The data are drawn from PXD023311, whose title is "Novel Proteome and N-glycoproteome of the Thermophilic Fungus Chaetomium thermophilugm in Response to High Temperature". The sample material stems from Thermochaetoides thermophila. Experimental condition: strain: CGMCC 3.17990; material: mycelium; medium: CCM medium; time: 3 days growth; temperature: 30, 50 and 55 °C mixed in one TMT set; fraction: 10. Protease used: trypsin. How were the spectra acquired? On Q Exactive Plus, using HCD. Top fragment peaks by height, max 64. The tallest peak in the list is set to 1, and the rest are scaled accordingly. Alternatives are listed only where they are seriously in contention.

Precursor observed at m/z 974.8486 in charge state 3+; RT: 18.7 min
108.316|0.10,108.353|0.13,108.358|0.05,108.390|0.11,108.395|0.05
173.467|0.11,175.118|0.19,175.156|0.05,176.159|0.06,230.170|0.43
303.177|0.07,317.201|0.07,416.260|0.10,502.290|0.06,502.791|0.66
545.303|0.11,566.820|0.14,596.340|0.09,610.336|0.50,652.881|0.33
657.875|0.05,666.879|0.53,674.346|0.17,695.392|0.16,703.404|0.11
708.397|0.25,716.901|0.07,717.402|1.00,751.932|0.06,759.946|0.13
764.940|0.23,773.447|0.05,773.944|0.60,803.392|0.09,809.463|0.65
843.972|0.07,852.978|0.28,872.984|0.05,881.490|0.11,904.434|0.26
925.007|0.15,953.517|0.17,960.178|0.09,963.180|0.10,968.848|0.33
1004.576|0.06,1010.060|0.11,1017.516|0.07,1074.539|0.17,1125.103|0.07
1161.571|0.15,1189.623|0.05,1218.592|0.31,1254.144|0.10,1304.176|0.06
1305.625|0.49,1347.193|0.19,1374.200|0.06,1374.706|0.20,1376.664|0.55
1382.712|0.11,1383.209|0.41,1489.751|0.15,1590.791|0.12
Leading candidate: (+229.16)-STGK(+229.16)D(+57.02)QSITIASGSGLTEEEIQR
Chance of being right: 70%
Precursor neutral mass: 2921.524 Da
Matched peaks: 175.118 [y1] | 230.170 [tag ion] | 303.177 [y2] | 317.201 [b1] | 416.260 [y3] | 502.791 [b5++] | 545.303 [y4] | 566.820 [b6++] | 610.336 [b7++] | 657.875 [b8-H2O++] | 666.879 [b8++] | 674.346 [y5] | 708.397 [b9-H2O++] | 717.402 [b9++] | 764.940 [b10-H2O++] | 773.944 [b10++] | 803.392 [y6] | 809.463 [b11++] | 843.972 [b12-H2O++] | 852.978 [b12++] | 881.490 [b13++] | 904.434 [y7] | 925.007 [b14++] | 953.517 [b15++] | 968.848 [precursor-H2O+++] | 1004.576 [b5] | 1010.060 [b16++] | 1017.516 [y8] | 1074.539 [y9] | 1125.103 [b18++] | 1161.571 [y10] | 1189.623 [b19++] | 1218.592 [y11] | 1254.144 [b20++] | 1305.625 [y12] | 1374.706 [b22++] | 1376.664 [y13] | 1489.751 [y14] | 1590.791 [y15]